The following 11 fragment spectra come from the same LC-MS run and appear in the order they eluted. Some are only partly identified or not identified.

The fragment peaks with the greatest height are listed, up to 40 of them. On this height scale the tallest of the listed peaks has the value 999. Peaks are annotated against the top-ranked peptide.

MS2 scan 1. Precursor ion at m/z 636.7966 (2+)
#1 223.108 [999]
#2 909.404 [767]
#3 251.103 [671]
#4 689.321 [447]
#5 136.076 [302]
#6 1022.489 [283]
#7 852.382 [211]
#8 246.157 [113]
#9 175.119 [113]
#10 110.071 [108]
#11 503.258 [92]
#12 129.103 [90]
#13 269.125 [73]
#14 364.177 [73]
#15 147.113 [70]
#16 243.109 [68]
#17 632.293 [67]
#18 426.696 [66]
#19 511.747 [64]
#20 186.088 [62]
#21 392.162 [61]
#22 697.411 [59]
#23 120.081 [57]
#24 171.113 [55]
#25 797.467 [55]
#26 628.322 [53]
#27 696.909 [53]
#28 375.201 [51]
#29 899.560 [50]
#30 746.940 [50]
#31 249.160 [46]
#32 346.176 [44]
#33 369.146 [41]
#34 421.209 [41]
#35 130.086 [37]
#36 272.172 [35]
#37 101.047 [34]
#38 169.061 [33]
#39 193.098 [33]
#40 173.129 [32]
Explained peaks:
- 223.11: a2
- 909.40: y8
- 251.10: b2
- 689.32: y6
- 136.08: imm. Y
- 1022.49: y9
- 852.38: y7
- 246.16: y2
- 175.12: y1
- 503.26: y4
- 632.29: y5
- 426.70: y7^2+
- 511.75: y9^2+
- 171.11: int(LG)
- 375.20: y3
- 346.18: b3-H2O
- 421.21: b4
Possible sequences:
1. SYLGYGEQEAR: 0.99
Precursor error: +0.3 ppm | Share of listed intensity explained: 77% | From protein: Uncharacterized protein (NEMVEDRAFT_v1g236715, A7RX67) | Location: 221-231

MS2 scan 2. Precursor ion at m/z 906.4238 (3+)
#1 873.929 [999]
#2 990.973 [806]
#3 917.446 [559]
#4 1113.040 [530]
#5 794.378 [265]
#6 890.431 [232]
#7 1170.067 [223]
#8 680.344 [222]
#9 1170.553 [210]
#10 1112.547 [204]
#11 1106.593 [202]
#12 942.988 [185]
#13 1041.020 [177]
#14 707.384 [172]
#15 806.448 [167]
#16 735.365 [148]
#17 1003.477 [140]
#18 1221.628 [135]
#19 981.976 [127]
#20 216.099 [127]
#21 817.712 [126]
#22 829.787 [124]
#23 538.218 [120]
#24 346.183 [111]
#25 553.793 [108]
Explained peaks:
- 873.93: y15^2+
- 990.97: y17^2+
- 917.45: y16^2+
- 1113.04: y20^2+ isotope
- 1170.07: y21^2+
- 1112.55: y20^2+
- 1106.59: y10
- 707.38: y6
- 806.45: y7
- 735.37: y13-NH3^2+
- 1221.63: y11
- 981.98: y17-H2O^2+
- 216.10: int(SQ)
- 346.18: y3
- 553.79: y10^2+
Possible sequences:
1. YSQDGSVFSPYQHN(deam)GKDVIFTGNR: 0.90
Precursor error: -0.8 ppm | Share of listed intensity explained: 72% | From protein: Uncharacterized protein (NEMVEDRAFT_v1g247592, A7SV43) | Location: 1057-1080

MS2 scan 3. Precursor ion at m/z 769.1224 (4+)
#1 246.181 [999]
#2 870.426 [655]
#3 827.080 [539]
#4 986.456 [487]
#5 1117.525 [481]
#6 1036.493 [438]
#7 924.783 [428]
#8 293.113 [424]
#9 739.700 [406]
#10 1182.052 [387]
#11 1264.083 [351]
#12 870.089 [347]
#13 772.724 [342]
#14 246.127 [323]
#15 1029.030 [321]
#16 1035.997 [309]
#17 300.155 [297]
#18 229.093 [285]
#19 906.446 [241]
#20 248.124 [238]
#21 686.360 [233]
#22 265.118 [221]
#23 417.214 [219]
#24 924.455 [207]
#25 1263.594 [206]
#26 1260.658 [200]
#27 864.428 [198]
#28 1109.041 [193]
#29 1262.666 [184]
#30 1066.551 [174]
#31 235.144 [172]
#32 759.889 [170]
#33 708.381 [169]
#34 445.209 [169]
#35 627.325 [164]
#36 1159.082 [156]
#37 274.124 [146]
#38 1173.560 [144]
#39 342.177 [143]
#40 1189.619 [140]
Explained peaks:
- 246.18: y2
- 870.43: y21^3+ isotope
- 827.08: y20^3+
- 924.78: y22^3+ isotope
- 739.70: y18^3+
- 870.09: y21^3+
- 772.72: y19^3+
- 1029.03: y17^2+
- 300.16: b3
- 686.36: y17^3+
- 924.46: y22^3+
- 1109.04: y18^2+
- 708.38: y12^2+
- 445.21: b4-H2O
Possible sequences:
1. EGLYEYVC(cam)PTWQERPRPQIGSYDVK as its M+3 isotope: 0.85
2. something unlisted: 0.15
Share of listed intensity explained: 45% | From protein: Aldehyde dehydrogenase domain-containing protein (NEMVEDRAFT_v1g235302, A7SDD6) | Location: 505-529

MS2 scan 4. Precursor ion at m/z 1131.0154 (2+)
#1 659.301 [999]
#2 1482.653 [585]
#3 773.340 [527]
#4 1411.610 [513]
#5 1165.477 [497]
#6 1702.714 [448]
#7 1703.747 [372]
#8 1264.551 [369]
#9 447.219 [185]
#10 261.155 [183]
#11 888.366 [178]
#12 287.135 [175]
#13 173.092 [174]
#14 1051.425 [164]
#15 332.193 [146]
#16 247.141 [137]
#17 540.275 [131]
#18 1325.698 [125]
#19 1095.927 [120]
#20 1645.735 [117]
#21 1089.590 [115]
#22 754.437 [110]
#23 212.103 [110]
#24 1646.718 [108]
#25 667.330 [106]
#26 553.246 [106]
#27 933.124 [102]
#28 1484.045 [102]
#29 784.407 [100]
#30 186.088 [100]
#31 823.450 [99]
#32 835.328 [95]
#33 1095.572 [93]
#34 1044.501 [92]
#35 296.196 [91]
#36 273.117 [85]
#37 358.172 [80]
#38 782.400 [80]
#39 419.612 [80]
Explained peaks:
- 659.30: y6
- 1482.65: y13
- 773.34: y7
- 1411.61: y12
- 1165.48: y10
- 1702.71: y15
- 1264.55: y11
- 447.22: y4
- 261.16: y2
- 888.37: y8
- 287.14: int(TGQ)
- 173.09: b2
- 1051.43: y9
- 332.19: y3
- 540.28: b6-H2O
- 1645.74: y14
- 212.10: b3-H2O
- 186.09: int(GQ)
- 273.12: int(GQS)
- 358.17: b4
Possible sequences:
1. ATGQSLGYAFVNYDNPDDANK as its M+1 isotope: 0.99
Share of listed intensity explained: 72%

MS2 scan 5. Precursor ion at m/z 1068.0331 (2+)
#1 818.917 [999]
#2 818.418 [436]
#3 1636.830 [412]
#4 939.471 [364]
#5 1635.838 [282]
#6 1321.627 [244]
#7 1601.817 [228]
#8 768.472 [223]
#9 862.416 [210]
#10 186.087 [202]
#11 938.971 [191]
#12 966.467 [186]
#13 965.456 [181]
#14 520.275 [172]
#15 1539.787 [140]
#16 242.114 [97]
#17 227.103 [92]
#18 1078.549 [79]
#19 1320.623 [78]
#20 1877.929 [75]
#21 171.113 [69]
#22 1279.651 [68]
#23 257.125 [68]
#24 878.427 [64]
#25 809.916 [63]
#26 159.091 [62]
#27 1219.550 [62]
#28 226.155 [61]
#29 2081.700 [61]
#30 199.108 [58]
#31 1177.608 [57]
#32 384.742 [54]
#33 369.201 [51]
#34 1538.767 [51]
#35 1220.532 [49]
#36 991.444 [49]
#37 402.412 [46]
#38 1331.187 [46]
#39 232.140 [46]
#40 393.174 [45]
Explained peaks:
- 818.92: y15^2+ isotope
- 818.42: y15^2+
- 1636.83: y15 isotope
- 939.47: y18^2+ isotope
- 1635.84: y15
- 186.09: b2
- 938.97: y18^2+
- 966.47: y9 isotope
- 965.46: y9
- 242.11: int(PGS)
- 1078.55: y10
- 257.13: b3
- 878.43: y8
- 1177.61: y11
- 369.20: y3
- 1538.77: y14
- 232.14: y2
- 393.17: int(SFTG)
Possible sequences:
1. GQAPGSPPYTVLSFTGGFHGR as its M+2 isotope: 0.99
Share of listed intensity explained: 63% | From protein: (S)-3-amino-2-methylpropionate transaminase (NEMVEDRAFT_v1g227385, A7SPT6) | Location: 155-175

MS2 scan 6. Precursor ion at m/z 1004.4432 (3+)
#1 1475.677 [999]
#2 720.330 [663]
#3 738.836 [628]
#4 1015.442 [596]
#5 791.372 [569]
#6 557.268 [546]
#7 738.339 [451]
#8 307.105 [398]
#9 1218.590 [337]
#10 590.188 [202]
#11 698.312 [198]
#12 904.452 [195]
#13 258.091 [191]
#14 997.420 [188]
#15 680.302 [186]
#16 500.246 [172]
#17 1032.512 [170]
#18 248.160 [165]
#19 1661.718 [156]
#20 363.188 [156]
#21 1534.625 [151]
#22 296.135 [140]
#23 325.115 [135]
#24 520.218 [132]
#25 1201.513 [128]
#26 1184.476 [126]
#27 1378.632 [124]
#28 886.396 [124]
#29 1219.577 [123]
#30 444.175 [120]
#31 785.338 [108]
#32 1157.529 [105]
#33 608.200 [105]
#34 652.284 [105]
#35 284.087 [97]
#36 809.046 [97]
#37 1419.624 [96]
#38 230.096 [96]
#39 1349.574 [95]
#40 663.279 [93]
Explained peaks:
- 1475.68: y12
- 720.33: y6
- 738.84: y12^2+ isotope
- 1015.44: b10
- 791.37: y7
- 557.27: y5
- 738.34: y12^2+
- 1218.59: y10
- 698.31: b7
- 904.45: y8
- 258.09: int(PC(cam))
- 997.42: b10-H2O
- 680.30: b7-H2O
- 500.25: y4
- 1032.51: y9
- 248.16: y2
- 363.19: y3
- 296.14: b3
- 520.22: int(WFAD)
- 1201.51: b11
- 1378.63: y11
- 886.40: b9
- 785.34: b8
- 1419.62: b13
- 230.10: int(PC(cam)-CO)
Possible sequences:
1. GHTSDTVSTEWFADPC(cam)WQLAYGHDTK as its M+2 isotope: 0.99
Share of listed intensity explained: 78% | From protein: Uncharacterized protein (NEMVEDRAFT_v1g239950, A7RQD5) | Location: 258-283

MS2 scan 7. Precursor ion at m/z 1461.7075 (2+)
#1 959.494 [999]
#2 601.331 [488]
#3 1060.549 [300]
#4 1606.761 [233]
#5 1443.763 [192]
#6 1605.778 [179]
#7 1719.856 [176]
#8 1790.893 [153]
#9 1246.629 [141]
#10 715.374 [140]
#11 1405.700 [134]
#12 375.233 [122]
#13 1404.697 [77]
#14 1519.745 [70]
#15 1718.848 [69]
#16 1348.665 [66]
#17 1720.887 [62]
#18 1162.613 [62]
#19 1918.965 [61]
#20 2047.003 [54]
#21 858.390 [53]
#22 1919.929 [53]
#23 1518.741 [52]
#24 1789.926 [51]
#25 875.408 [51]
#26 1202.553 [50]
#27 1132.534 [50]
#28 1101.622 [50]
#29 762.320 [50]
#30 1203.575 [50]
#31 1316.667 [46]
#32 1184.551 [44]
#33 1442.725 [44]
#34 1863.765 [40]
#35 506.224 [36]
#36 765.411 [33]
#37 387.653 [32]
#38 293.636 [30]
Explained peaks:
- 959.49: y8
- 601.33: y5
- 1060.55: y9
- 1605.78: y14
- 1719.86: y15 isotope
- 1246.63: y10
- 715.37: y6
- 1405.70: y12 isotope
- 375.23: y3
- 1404.70: y12
- 1519.75: y13 isotope
- 1718.85: y15
- 858.39: b9-NH3
- 1518.74: y13
- 875.41: b9
- 1202.55: b12
- 762.32: b8
- 1184.55: b12-H2O
Possible sequences:
1. SGSISSNELQQALSNGTWTPFNPETVR as its M+2 isotope: 0.50
2. SGSISSNELQQALSN(deam)GTWTPFNPETVR as its M+1 isotope: 0.40
The 1 Da shift has two readings: isotope or deamidation.
From protein: EF-hand domain-containing protein (NEMVEDRAFT_v1g236562, A7RRG9) | Location: 29-55

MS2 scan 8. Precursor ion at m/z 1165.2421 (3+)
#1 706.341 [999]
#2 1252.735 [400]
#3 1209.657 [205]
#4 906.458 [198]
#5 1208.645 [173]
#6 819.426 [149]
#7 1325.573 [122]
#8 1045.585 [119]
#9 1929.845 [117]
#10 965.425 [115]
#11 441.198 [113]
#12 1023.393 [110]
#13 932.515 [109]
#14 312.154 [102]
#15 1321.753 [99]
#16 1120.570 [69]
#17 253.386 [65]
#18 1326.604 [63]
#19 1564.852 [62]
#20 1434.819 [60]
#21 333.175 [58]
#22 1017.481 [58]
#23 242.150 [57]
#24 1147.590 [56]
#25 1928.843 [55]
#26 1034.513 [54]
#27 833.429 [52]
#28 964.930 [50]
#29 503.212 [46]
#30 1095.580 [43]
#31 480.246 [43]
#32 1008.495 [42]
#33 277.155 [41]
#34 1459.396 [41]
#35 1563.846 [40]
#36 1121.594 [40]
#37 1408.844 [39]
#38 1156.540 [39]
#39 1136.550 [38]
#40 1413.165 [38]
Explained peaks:
- 706.34: y6
- 1209.66: b10 isotope
- 906.46: y8
- 1208.65: b10
- 819.43: y7
- 1325.57: y11
- 1045.59: b9
- 1929.85: y16 isotope
- 965.43: y16^2+ isotope
- 441.20: int(EPVD)
- 932.52: b8
- 312.15: int(PVD)
- 1321.75: b11
- 1564.85: b13 isotope
- 1434.82: b12
- 333.18: y3
- 1017.48: y9-NH3
- 1928.84: y16
- 1034.51: y9
- 833.43: b7
- 964.93: y16^2+
- 503.21: int(PEFE)
- 480.25: y4
- 277.16: int(LY)
- 1563.85: b13
Possible sequences:
1. LLKEGYEVLYLIEPVDEYC(cam)MQSLPEFEGK as its M+2 isotope: 0.99
Share of listed intensity explained: 74% | From protein: Histidine kinase/HSP90-like ATPase domain-containing protein (NEMVEDRAFT_v1g181671, A7RT97) | Location: 574-602

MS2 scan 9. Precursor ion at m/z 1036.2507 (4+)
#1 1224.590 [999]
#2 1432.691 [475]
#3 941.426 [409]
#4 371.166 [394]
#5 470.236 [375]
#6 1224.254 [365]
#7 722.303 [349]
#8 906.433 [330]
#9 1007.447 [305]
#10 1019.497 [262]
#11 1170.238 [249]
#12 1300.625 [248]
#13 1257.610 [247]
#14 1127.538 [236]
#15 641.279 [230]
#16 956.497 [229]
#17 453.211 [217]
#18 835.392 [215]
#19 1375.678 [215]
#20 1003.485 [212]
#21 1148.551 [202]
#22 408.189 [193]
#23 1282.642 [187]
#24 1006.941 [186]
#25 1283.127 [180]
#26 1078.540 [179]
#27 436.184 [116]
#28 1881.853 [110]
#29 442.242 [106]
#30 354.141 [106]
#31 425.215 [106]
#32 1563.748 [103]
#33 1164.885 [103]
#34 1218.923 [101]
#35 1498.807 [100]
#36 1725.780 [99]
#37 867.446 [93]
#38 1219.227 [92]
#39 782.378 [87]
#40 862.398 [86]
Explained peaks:
- 1224.59: y23-H2O^2+
- 1432.69: y13
- 941.43: y17^2+
- 371.17: b4
- 470.24: b5
- 1224.25: y33^3+
- 722.30: y5
- 906.43: y7
- 1007.45: y18^2+ isotope
- 1019.50: y8
- 1300.63: y11-H2O
- 453.21: b5-NH3
- 835.39: y6
- 1375.68: y12
- 1003.49: b9-H2O
- 1148.55: y9
- 1006.94: y18^2+
- 1881.85: y17
- 442.24: a5
- 354.14: b4-NH3
- 1563.75: y14
- 782.38: y14^2+
- 862.40: y15^2+
Possible sequences:
1. GGQQVYQFLEDSPKPVVAAIMGTC(cam)MGGGLELALSC(cam)HYR as its M+2 isotope: 0.85
2. something unlisted: 0.15
Share of listed intensity explained: 70%

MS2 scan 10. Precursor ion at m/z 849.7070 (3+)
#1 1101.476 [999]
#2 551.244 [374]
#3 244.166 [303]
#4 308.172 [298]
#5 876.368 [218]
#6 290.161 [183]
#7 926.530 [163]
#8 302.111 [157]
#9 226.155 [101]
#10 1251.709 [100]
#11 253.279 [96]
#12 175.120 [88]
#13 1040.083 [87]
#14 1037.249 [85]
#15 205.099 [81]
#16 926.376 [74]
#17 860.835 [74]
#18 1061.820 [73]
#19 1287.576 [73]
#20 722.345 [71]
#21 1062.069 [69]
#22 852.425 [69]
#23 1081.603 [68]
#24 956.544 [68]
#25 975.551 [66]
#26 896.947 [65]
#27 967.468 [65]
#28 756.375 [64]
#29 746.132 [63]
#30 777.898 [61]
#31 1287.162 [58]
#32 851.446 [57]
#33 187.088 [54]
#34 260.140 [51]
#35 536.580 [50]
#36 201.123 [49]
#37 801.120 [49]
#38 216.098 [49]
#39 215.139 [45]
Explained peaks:
- 1101.48: y8
- 551.24: y8^2+
- 876.37: y6
- 302.11: b2
- 175.12: y1
- 1287.58: y9
Possible sequences:
1. WDYFVFSQWWPQSQC(cam)YYR as its M+1 isotope: 0.90
Share of listed intensity explained: 40%

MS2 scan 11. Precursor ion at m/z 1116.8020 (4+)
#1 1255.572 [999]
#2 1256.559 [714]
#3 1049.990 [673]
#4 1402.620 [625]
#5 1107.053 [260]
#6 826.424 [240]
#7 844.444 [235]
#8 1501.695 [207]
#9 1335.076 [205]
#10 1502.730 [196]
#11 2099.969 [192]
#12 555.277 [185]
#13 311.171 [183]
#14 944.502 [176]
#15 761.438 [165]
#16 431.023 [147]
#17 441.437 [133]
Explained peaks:
- 1255.57: y10
- 1049.99: y18^2+
- 1402.62: y11
- 826.42: b9-H2O
- 844.44: b9
- 1501.70: y12
- 555.28: b6-H2O
- 311.17: int(PAAA)
Possible sequences:
1. GTTAELSALVVQYVN(deam)FADQELLPAAATWVFPTYGMMQYHK as its M+2 isotope: 0.25
2. GTTAELSALVVQYVNFADQELLPAAATWVFPTYGMMQYHK as its M+3 isotope: 0.20
3. GTTAELSALVVQ(deam)YVNFADQELLPAAATWVFPTYGMMQYHK as its M+2 isotope: 0.05
4. GTTAELSALVVQYVNFADQ(deam)ELLPAAATWVFPTYGMMQYHK as its M+2 isotope: 0.05
5. something unlisted: 0.45
The 1 Da shift has two readings: isotope or deamidation.

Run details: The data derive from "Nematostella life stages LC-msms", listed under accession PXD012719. The sample was taken from Nematostella vectensis. Digestion protease: trypsin. Acquired on Q Exactive with HCD.